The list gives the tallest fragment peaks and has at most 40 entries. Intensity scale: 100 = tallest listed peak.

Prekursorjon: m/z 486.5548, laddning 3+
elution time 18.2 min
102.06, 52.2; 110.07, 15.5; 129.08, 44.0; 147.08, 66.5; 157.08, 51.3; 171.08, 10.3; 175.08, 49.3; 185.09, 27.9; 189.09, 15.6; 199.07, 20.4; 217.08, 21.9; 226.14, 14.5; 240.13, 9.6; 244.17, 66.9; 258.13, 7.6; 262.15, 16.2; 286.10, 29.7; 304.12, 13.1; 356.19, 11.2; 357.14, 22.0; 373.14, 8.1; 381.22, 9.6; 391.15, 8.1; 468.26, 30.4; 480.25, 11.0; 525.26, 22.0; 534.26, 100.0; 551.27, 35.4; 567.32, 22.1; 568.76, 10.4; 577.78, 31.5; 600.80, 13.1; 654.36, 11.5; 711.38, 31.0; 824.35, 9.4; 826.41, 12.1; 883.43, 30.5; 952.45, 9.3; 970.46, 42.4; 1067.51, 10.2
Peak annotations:
mz,ion
244.17,y2
381.22,y3
468.26,y4
567.32,y5
654.36,y6
711.38,y7
356.19,y7(2+)
826.41,y8
883.43,y9
970.46,y10
1067.51,y11
534.26,y11(2+)
577.78,y12(2+)
304.12,b3
391.15,b4
952.45,y10-H2O
525.26,y11-H2O(2+)
286.10,b3-H2O
373.14,b4-H2O
185.09,int. SP
189.09,int. SE-CO
217.08,int. SE
357.14,int. PSGD
102.06,imm(E)
110.07,imm(H)
Top hit: SSESPSGDGSVSHPK, almost certain
Modified residues: none
Formula: C58H92N18O26
Calculated mass: 1456.6430 Da
Mass error: -0.3 ppm
Share of listed intensity explained: 64%
Cleavages seen: 11 of 14
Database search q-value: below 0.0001
Neutral mass: 1456.643 Da
Stretches of unproven order: S1-E3, P14-K15

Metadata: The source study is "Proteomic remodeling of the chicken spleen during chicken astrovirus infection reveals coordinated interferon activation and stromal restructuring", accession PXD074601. The sample under study is from Gallus gallus. The sample: strain: specific-pathogen-free White Leghorn; material: spleen; time: 4 days post-infection. The enzyme used for digestion was trypsin. The mass spectrometer used for acquisition was Q Exactive.